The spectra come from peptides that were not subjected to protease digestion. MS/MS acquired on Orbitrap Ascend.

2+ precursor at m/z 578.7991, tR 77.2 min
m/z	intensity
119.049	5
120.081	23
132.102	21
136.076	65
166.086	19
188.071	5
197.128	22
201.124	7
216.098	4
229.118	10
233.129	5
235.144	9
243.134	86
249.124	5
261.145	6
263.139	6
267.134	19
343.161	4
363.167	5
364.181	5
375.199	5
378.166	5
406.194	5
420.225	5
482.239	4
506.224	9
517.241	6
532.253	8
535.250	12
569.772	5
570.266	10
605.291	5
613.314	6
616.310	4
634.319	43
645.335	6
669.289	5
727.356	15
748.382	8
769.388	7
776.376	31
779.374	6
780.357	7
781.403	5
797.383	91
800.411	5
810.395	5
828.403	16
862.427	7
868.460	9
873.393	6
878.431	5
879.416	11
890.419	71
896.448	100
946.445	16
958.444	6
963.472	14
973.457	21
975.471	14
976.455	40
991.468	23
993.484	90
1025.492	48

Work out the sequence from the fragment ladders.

The precursor at m/z 578.7991, charge 2+, has a neutral mass of 1155.584 Da.

b series | from N-terminus | start H+ (1.007):
b? 420.225: +419.218 = a gap, not read here
b? 535.250: +115.025 = D
b? 634.319: +99.069 = V
b? 797.383: +163.064 = Y
b? 896.448: +99.065 = V
b? 1025.492: +129.044 = E
From the final b ion to the whole peptide (MH+ minus water): 113.09 = L/I

Reading, N- to C-terminus: [419.218]DVYVEL (unresolved stretches are given as masses). Each L may be isoleucine.

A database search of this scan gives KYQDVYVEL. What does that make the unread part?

419.218 Da is KYQ, whose residues add up to 419.217.
Its calculated mass is 1155.581 Da, and the precursor gives 1155.584.

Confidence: confident
Assigned peaks: 132.102 is y1, 136.076 is Y immonium, 201.124 is internal VE-CO, 229.118 is internal VE, 235.144 is internal VY-CO, 243.134 is y2-H2O, 261.145 is y2, 263.139 is internal VY, 343.161 is internal QDV, 378.166 is internal DVY, 420.225 is b3, 506.224 is internal YQDV, 517.241 is b4-H2O, 535.250 is b4, 616.310 is b5-H2O, 634.319 is b5, 769.388 is a6, 779.374 is b6-H2O, 780.357 is b6-NH3, 797.383 is b6, 868.460 is a7, 896.448 is b7, 1025.492 is b8